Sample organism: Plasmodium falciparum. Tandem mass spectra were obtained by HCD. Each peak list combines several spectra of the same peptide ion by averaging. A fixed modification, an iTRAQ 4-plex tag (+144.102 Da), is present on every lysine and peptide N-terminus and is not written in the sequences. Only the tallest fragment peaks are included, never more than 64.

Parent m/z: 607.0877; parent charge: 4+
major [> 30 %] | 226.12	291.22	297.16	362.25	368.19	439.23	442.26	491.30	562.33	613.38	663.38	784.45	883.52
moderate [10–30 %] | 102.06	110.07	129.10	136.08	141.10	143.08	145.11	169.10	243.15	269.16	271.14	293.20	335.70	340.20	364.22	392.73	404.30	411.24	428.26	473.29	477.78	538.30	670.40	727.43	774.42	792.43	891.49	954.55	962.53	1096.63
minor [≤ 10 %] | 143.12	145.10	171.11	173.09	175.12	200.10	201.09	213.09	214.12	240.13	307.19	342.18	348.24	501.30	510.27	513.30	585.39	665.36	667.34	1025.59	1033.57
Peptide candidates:
1. LQNIGGGVAAAPAGAAAVETAEAK	very high
Elemental formula: C99[13C]6H177N29[15N]2O34; Monoisotopic mass: 2424.3216 Da; Share of listed intensity explained: 73%; Backbone bonds with an ion: 17 of 23; Source protein: Large ribosomal subunit protein P2 (MAL3P3.19, O00806); Order not fixed by the main ion series: L1-I4, P12-A15
Ions assigned:
102.06: imm E
141.10: internal-AP-CO
143.08: internal-AA
143.12: internal-IG-CO
145.10: internal-TA-CO
145.11: cleaved tag
169.10: internal-AP
171.11: internal-IG
173.09: internal-TA
200.10: internal-AGA
201.09: internal-AE
214.12: internal-GGV
226.12: internal-PAG
240.13: internal-AAP
271.14: internal-GGGV
291.22: y1
297.16: internal-APAG
342.18: internal-NIGG
362.25: y2
368.19: internal-PAGAA
439.23: internal-PAGAAA
473.29: y3-H2O
491.30: y3
562.33: y4
585.39: a4
613.38: b4
663.38: y5
665.36: y13(2+)
670.40: b5
727.43: b6
774.42: y6-H2O
784.45: b7
792.43: y6
883.52: b8
891.49: y7
954.55: b9
962.53: y8
1025.59: b10
1033.57: y9
1096.63: b11